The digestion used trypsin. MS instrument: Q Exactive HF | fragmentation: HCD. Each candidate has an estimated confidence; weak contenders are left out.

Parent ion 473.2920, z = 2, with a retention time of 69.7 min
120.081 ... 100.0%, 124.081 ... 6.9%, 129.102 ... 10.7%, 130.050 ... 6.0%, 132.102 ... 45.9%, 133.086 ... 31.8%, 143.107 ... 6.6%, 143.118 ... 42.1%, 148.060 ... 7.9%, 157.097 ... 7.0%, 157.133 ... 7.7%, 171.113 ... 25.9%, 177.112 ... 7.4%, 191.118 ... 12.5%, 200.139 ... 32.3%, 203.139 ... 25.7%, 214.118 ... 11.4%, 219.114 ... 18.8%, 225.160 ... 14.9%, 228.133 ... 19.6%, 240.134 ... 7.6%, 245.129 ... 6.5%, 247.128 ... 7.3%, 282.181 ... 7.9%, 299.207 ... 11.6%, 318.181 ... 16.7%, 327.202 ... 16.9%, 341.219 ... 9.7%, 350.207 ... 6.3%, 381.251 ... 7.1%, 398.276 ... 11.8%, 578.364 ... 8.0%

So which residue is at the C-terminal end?
L/I, that is, leucine or isoleucine.

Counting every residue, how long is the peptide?
Its length is 10 residues.

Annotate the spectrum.
120.081: imm(F)
129.102: int. VG-CO
132.102: y1+
143.118: a2+
157.097: int. VG
171.113: b2+
191.118: int. FA-CO
203.139: y2+
214.118: int. GVG
219.114: int. FA
299.207: a4+
318.181: int. GLF
327.202: b4+
350.207: y3+
578.364: b7-H2O+

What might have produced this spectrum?
GLVGVGLFAL (prob. 99%)

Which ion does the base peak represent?
At m/z 120.081 the ion is imm(F), which denotes the immonium ion of phenylalanine.

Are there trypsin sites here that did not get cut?
There are none.